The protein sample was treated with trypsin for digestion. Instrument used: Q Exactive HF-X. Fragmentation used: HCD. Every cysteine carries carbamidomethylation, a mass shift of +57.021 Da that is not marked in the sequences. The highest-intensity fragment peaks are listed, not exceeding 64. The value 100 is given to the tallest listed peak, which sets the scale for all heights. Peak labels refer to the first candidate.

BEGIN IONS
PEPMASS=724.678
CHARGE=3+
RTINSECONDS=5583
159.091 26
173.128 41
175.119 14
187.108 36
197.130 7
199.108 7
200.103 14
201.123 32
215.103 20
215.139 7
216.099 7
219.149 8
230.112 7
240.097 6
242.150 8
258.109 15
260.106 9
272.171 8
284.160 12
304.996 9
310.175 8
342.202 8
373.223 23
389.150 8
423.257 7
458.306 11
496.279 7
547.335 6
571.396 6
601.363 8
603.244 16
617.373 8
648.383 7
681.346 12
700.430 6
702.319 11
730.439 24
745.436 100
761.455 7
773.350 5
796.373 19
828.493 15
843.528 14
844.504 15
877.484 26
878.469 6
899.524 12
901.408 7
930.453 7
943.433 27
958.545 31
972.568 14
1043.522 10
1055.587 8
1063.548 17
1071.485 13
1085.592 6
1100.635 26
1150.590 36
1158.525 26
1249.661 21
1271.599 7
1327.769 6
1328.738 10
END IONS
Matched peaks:
310.175  y2 +YK
423.257  y3 +L
681.346  y5 +EE
796.373  y6 +D
943.433  y7 +F
1158.525  y9 +SQ
215.103  b2 +DV
603.244  b5 +MQE
702.319  b6 +V
773.350  b7 +A
901.408  b8 +Q
187.108  a2
389.150  int(MQE)
Peptide: DVMQEVAQLSQFDEELYK
Confidence: 99%
Elemental formula: C95H146N22O34S
Theoretical neutral mass: 2171.0093 Da
Residues the ladder does not order: D1-V2, M3-E5, S10-Q11, Y17-K18
Looks chimeric with: TPPTVPMDYSWAQELGLIR (3+, m/z 725.37): y1 175.119, b2 199.108, y4 458.306, b5 496.279, y5 571.396, y6 700.430, y7 828.493